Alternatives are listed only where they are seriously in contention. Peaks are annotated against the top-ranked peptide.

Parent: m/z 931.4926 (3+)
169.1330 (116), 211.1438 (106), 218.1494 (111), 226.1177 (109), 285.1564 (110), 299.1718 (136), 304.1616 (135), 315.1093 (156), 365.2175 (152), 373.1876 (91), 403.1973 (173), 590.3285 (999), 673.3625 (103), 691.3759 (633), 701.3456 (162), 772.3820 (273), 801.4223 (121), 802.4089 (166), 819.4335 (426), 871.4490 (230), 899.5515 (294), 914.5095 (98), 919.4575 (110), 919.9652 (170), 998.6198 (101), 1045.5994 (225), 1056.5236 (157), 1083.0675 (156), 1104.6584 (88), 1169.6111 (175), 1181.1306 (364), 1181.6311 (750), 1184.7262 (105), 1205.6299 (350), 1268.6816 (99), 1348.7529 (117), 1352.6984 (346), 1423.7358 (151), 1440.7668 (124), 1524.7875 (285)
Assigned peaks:
mz,ion
218.1494,y2 +AK
365.2175,y3 +F
590.3285,y5 +PQ
691.3759,y6 +T
819.4335,y7 +Q
1045.5994,y9 +IL
1205.6299,y10 +C[+57.0215]
1352.6984,y11 +F
1423.7358,y12 +A
1524.7875,y13 +T
701.3456,b7
772.3820,b8 +A
871.4490,b9 +V
1056.5236,b11 +GQ
1169.6111,b12 +L
1268.6816,b13 +V
1440.7668,b15 +TA
673.3625,y6-H2O
801.4223,y7-H2O
802.4089,y7-NH3
914.5095,y8-H2O
226.1177,internal-PQ
285.1564,internal-VGQ
299.1718,internal-GQL
373.1876,internal-PQF
Hits: {"GKEDSLAAVGQLVTAFC[+57.0215]ILQTPQFAK": "secure, 99%"}
PTMs: carbamidomethylation on C17 | Molecular formula: C125H202N32O38S | Calculated mass: 2791.4579 Da | Precursor error: -0.7 ppm | Cleavages seen: 15 of 25 | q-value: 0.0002 | Observed mass: 2791.456 Da | Residues the ladder does not order: G1-A7, G10-Q11, P22-Q23, A25-K26

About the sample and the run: Sample organism: Drosophila melanogaster. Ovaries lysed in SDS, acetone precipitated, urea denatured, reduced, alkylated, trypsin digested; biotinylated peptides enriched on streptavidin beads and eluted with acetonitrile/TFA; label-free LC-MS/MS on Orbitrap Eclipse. Conditions of this sample: material: ovary; extract: streptavidin-enriched biotinylated peptides. enzyme=trypsin. Fragment spectra were generated by HCD and measured on Orbitrap Eclipse.